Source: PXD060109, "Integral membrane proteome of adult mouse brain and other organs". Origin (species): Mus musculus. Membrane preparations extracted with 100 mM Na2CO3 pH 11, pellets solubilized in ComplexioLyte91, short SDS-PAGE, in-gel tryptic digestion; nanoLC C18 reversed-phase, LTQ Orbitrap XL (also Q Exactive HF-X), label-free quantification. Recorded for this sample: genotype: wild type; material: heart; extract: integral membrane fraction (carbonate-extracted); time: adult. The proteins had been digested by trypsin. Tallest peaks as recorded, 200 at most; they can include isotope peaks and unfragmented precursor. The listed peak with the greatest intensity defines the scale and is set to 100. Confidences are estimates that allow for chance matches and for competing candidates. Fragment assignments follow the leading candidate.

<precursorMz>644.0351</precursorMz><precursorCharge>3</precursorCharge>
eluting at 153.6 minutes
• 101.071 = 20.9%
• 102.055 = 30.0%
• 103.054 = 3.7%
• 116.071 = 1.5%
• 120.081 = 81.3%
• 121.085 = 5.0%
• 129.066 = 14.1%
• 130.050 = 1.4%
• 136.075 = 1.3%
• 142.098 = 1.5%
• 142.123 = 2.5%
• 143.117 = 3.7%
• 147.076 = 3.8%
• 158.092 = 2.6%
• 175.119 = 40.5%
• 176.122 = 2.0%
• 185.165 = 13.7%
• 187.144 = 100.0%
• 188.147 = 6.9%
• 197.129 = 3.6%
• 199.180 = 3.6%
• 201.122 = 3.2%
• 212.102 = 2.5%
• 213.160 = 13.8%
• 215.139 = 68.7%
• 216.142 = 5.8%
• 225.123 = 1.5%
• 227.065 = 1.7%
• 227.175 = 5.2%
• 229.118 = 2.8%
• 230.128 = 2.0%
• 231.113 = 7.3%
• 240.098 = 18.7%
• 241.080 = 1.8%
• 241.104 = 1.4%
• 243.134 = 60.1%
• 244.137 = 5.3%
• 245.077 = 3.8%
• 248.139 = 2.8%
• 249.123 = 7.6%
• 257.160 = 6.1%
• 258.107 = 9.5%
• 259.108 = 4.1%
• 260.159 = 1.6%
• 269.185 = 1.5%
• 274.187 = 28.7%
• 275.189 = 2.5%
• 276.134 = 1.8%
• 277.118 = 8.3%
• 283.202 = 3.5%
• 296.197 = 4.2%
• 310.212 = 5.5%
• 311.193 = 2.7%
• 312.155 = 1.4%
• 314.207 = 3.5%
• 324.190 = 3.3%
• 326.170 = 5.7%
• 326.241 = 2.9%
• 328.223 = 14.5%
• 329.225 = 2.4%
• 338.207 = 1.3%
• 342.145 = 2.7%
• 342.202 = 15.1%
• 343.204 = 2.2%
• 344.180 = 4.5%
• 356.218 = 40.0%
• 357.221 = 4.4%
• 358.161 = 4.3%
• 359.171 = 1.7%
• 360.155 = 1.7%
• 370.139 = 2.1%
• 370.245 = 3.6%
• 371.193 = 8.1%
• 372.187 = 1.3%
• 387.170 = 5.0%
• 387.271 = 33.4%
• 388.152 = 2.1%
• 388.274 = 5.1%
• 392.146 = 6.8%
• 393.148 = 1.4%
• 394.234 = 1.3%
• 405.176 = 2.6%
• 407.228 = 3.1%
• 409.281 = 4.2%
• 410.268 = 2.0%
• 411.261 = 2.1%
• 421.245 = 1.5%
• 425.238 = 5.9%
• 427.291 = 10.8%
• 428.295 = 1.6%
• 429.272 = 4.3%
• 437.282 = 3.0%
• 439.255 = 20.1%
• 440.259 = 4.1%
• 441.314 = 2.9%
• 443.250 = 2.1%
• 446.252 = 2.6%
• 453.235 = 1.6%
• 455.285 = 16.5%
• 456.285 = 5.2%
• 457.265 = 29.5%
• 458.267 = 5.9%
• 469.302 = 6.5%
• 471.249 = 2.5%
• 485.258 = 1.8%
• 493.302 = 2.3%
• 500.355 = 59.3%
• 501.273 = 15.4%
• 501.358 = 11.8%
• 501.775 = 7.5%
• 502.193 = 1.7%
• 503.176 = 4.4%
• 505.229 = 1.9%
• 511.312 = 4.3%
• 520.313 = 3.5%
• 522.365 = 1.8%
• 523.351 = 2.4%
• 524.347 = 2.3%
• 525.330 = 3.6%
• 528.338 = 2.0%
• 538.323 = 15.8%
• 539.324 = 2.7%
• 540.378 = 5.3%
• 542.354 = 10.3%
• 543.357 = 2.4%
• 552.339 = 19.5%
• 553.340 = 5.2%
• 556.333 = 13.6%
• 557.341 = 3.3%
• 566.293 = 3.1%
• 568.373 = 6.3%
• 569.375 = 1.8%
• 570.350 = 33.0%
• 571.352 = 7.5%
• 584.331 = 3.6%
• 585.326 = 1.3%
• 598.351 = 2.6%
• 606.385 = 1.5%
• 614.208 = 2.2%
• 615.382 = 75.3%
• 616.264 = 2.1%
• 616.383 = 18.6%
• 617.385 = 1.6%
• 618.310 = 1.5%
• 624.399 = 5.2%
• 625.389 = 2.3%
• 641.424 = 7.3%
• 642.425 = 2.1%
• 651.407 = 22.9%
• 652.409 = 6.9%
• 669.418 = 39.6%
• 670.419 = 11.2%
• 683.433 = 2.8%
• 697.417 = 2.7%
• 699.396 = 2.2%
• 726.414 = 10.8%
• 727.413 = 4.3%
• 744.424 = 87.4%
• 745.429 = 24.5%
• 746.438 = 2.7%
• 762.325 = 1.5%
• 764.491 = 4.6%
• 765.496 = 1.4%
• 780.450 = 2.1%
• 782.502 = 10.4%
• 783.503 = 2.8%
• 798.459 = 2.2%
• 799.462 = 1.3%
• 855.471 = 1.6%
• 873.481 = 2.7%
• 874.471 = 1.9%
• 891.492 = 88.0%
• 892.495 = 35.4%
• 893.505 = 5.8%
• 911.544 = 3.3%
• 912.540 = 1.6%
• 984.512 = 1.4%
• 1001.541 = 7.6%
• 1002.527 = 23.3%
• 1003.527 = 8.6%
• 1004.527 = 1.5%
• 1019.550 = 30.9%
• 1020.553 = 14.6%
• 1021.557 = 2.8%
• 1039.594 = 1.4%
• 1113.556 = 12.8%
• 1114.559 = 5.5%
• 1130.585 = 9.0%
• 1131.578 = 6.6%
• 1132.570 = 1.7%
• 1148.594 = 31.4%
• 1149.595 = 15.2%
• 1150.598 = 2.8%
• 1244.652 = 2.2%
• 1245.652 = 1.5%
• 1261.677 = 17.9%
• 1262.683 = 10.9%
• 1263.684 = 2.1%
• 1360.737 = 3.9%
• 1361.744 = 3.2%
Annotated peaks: y1 +R = 175.119; y2 +V = 274.187; y3 +L = 387.271; y4 +L = 500.355; y5 +D = 615.382; y6 +E = 744.424; y7 +F = 891.492; y7^2+ = 446.252; y8 +Q = 1019.550; y9 +E = 1148.594; y10 +I = 1261.677; y11 +V = 1360.737; b2 +TL = 215.139; b3 +L = 328.223; b4 +E = 457.265; b5 +L = 570.350; b6 +V = 669.418; b7 +I = 782.502; b8 +E = 911.544; b9 +Q = 1039.594; y1-NH3 = 158.092; y2-NH3 = 257.160; y3-NH3 = 370.245; y5-NH3 = 598.351; y6-H2O = 726.414; y7-H2O = 873.481; y7-NH3 = 874.471; y8-H2O = 1001.541; y8-NH3 = 1002.527; y8-H2O^2+ = 501.273; y9-H2O = 1130.585; y9-NH3^2+ = 566.293; y10-NH3 = 1244.652; b2-H2O = 197.129; b3-H2O = 310.212; b4-H2O = 439.255; b5-H2O = 552.339; b6-H2O = 651.407; b7-H2O = 764.491; a2 = 187.144; a4 = 429.272; a5 = 542.354; a6 = 641.424; int LV-CO = 185.165; int LL-CO = 199.180; int DL-CO = 201.122; int LV = 213.160; int LE-H2O = 225.123; int ED-H2O = 227.065; int LL = 227.175; int DL = 229.118; int EQ-H2O = 240.098; int LE = 243.134; int ED = 245.077; int QF-CO = 248.139; int FE-CO = 249.123; int EQ = 258.107; int FE-H2O = 259.108; int QF = 276.134; int FE = 277.118; int ELV-H2O = 324.190; int LVI = 326.241; int LLE-H2O = 338.207; int ELV = 342.202; int LLE = 356.218; int EDL = 358.161; int IEQ = 371.193; int FED = 392.146; int EQF = 405.176; int LELV = 455.285; int LLEL = 469.302; int FEDL = 505.229; immonium Q = 101.071; immonium E = 102.055; immonium F = 120.081; immonium F 13C = 121.085; y1 13C = 176.122; a2 13C = 188.147; b2 13C = 216.142; int EQ-H2O 13C = 241.104; int LE 13C = 244.137; y2 13C = 275.189; b3 13C = 329.225; int ELV 13C = 343.204; int LLE 13C = 357.221; y3 13C = 388.274; int FED 13C = 393.148; b4-H2O 13C = 440.259; int LELV 13C = 456.285; b4 13C = 458.267; y4 13C = 501.358; y8-H2O^2+ 13C = 501.775; a5 13C = 543.357; b5-H2O 13C = 553.340; b5 13C = 571.352; y5 13C = 616.383; y5 13C2 = 617.385; a6 13C = 642.425; b6-H2O 13C = 652.409; b6 13C = 670.419; y6-H2O 13C = 727.413; y6 13C = 745.429; y6 13C2 = 746.438; b7-H2O 13C = 765.496; b7 13C = 783.503; y7 13C = 892.495; y7 13C2 = 893.505; b8 13C = 912.540; y8-NH3 13C = 1003.527; y8-NH3 13C2 = 1004.527; y8 13C = 1020.553; y8 13C2 = 1021.557; y9-H2O 13C = 1131.578; y9 13C = 1149.595; y9 13C2 = 1150.598; y10-NH3 13C = 1245.652; y10 13C = 1262.683; y10 13C2 = 1263.684; y11 13C = 1361.744
Likeliest peptide: TLLELVIEQFEDLLVR (0.99)
Mods: none
Precursor error: +0.6 ppm
Bond coverage: 14 of 15
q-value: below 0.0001
Taxon: Mus musculus
Measured neutral mass: 1929.083 Da
Order taken from the database: T1-L2